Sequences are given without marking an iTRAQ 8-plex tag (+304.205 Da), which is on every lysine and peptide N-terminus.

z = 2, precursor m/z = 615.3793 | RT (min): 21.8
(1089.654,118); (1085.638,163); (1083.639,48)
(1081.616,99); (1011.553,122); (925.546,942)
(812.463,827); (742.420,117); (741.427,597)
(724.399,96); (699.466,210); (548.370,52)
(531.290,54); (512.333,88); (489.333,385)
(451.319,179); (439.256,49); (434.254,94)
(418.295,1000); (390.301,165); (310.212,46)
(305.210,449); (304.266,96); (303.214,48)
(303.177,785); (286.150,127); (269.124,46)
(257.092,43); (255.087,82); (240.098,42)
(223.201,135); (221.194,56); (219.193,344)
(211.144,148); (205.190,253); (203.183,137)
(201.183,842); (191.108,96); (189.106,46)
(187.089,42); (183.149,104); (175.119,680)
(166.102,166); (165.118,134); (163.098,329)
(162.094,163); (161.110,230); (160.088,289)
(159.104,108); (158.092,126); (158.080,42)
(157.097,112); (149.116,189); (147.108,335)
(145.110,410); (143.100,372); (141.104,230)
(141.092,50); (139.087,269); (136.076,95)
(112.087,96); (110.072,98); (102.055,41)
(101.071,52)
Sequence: IAPLVEQR
Certainty: 99%
Chemical formula: C48[13C]7H96N15[15N]O15 | Theoretical neutral mass: 1228.7446 Da | Explained intensity: 41% | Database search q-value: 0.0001 | Order taken from the database: P3-L4, V5-E6
Ions assigned:
- 175.119: y1
- 303.177: y2
- 531.290: y4
- 741.427: y6
- 812.463: y7
- 418.295: b1
- 489.333: b2
- 699.466: b4
- 158.092: y1-NH3
- 286.150: y2-NH3
- 724.399: y6-NH3
- 390.301: a1
- 310.212: internal-PLV
- 439.256: internal-PLVE
- 101.071: Imm-Q
- 102.055: Imm-E
- 112.087: Imm-R-NH3
- 305.210: cleaved tag

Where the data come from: The sample was taken from Acanthochromis polyacanthus. Recorded for this sample: material: whole brain; time: juvenile, 5 weeks old; extract: protein, tryptic peptides, SCX fractionated; mixed channels: control and elevated CO2 (short-term, long-term, inter-generational) for sensitive and tolerant parental phenotypes. Enzymatic digestion was performed using trypsin. MS used: Q Exactive HF.